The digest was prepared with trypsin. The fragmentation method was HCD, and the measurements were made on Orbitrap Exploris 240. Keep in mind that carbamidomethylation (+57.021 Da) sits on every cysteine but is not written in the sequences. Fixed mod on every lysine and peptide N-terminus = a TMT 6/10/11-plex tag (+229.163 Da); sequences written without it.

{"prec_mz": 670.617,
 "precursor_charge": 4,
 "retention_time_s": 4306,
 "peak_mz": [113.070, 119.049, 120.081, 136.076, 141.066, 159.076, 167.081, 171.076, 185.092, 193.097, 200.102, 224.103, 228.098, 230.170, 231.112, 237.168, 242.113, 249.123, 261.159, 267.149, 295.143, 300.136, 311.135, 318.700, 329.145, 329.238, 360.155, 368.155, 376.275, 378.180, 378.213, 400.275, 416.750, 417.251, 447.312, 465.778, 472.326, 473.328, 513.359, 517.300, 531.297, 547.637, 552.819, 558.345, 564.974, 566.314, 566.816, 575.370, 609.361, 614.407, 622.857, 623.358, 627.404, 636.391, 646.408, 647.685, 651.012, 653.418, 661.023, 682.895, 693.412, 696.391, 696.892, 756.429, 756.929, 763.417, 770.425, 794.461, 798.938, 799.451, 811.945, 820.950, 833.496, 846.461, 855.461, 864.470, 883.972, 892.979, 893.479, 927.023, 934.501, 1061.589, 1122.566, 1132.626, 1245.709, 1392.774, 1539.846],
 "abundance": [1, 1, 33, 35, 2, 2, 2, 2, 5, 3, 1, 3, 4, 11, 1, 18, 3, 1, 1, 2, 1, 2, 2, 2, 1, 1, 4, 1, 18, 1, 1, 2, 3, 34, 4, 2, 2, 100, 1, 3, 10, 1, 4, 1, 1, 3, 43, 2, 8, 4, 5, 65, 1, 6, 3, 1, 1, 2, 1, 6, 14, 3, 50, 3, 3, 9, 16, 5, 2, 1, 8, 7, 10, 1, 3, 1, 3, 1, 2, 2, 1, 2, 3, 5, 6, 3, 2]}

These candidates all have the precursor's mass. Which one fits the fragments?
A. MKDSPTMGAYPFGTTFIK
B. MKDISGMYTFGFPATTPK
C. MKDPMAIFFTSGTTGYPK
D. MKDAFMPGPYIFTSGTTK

C

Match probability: 0.99
Peak labels:
  376.275 y1
  473.328 y2
  237.168 y2++
  636.391 y3
  318.700 y3++
  693.412 y4
  794.461 y5
  833.496 b3
  417.251 b3++
  465.778 b4++
  1061.589 b5
  531.297 b5++
  1132.626 b6
  566.816 b6++
  1245.709 b7
  623.358 b7++
  1392.774 b8
  696.892 b8++
  1539.846 b9
  770.425 b9++
  820.950 b10++
  864.470 b11++
  892.979 b12++
  811.945 b10-H2O++
  855.461 b11-H2O++
  883.972 b12-H2O++
  141.066 GT-H2O internal
  159.076 GT internal
  231.112 FT-H2O internal
  249.123 FT internal
  261.159 IF internal
  267.149 FF-CO internal
  295.143 FF internal
  300.136 PMA internal
  120.081 immonium F
  136.076 immonium Y
  230.170 cleaved tag
  893.479 b12++ isotope